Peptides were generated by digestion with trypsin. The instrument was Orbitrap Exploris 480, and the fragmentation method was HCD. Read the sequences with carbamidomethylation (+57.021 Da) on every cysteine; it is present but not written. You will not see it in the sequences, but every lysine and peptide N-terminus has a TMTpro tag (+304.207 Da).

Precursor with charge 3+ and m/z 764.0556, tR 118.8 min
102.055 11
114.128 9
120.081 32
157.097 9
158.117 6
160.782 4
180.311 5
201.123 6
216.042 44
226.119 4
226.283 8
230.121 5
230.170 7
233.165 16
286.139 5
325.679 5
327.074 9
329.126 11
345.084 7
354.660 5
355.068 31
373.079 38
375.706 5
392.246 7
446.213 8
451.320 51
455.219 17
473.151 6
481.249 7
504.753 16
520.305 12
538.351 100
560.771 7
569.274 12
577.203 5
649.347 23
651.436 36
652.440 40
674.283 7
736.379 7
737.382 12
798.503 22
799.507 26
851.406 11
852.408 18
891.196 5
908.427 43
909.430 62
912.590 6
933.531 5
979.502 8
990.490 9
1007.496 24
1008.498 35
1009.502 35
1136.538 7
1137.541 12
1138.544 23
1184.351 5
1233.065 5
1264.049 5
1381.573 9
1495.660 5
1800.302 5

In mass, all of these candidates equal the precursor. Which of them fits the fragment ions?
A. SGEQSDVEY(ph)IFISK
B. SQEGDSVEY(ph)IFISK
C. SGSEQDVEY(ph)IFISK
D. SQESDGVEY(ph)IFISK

SQESDGVEY(ph)IFISK, listed as D. Matched b and y ions per candidate: 8 for A, 10 for B, 8 for C and 12 for D.

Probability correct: 0.99
Fragment matches: y2 (538.351); y1 (451.320); immonium Y(ph) (216.042); b6 (908.427); y3 (651.436); immonium F (120.081); b7 (1007.496); b3 (649.347); y4 (798.503); b2 (520.305); immonium E (102.055); b5 (851.406); a7 (979.502); b4 (736.379); b1 (392.246); b8 (1136.538); int(GVE) (286.139)